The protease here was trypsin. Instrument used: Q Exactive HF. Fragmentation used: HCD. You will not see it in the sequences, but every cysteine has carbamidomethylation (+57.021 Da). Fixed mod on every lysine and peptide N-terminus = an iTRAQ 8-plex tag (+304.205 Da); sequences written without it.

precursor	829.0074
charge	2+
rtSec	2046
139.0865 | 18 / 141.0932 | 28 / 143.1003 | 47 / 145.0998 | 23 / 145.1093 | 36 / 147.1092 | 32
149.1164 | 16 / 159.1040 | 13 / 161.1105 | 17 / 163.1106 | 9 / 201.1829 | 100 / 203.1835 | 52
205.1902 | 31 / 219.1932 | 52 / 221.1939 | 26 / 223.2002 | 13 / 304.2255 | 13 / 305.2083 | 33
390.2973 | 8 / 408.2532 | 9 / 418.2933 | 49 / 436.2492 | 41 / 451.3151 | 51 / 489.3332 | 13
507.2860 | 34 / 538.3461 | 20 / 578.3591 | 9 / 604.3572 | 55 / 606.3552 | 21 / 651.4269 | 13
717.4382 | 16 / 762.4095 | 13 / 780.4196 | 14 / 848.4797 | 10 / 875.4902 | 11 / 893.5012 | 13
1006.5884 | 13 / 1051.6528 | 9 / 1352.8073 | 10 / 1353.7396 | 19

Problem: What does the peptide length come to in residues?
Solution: Peptide length = 10 residues.

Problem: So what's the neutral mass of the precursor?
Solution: 1656.000 Da, i.e. (m/z − 1.00728) × 2.

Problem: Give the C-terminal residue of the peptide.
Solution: Lysine, symbol K.

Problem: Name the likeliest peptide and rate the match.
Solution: MAVSSIILSK
Estimated confidence: 99%
Lower-ranked matches: n/a

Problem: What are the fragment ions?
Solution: [(451.32, "y1"), (538.35, "y2"), (651.43, "y3"), (1051.65, "y7"), (436.25, "b1"), (507.29, "b2"), (606.36, "b3"), (780.42, "b5"), (893.50, "b6"), (1006.59, "b7"), (762.41, "b5-H2O"), (875.49, "b6-H2O"), (408.25, "a1"), (578.36, "a3"), (305.21, "whole tag")]

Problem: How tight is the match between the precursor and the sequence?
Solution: Calc. m/z 829.0125, error -6.2 ppm.

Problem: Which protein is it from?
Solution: Aldehyde-alcohol dehydrogenase (MAE_49340, B0JW13), residues 229 to 238.

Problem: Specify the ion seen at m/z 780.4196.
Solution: m/z 780.4196: b5, the first 5 residues (MAVSS), charge 1+.